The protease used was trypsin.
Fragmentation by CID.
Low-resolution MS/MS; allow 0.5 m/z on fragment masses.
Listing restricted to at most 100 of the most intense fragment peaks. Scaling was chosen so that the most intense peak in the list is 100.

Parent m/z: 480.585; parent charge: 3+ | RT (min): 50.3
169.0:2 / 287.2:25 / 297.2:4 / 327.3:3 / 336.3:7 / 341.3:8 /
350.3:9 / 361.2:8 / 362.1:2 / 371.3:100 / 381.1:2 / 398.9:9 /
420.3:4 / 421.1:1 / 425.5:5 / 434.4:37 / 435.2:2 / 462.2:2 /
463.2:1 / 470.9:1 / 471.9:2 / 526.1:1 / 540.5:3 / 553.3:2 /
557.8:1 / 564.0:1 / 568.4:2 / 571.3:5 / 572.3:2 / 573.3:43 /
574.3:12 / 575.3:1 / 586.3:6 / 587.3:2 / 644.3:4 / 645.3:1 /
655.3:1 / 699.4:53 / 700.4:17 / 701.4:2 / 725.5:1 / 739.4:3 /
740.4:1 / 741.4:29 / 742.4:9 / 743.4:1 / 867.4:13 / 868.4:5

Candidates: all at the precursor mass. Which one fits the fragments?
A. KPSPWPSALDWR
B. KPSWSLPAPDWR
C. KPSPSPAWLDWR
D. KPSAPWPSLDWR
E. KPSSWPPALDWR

Choice B (KPSWSLPAPDWR).

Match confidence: 0.99
Identified fragments: {"371.3": "y6++", "699.4": "b6", "573.3": "y4", "434.4": "b8++", "741.4": "y6", "287.2": "y4++", "700.4": "b6 13C", "867.4": "b8", "574.3": "y4 13C", "398.9": "b7++", "350.3": "b6++", "742.4": "y6 13C", "361.2": "y2", "341.3": "b6-H2O++", "586.3": "b5", "868.4": "b8 13C", "644.3": "y5", "540.5": "b10++", "568.4": "b5-H2O", "587.3": "b5 13C", "362.1": "y2 13C", "645.3": "y5 13C"}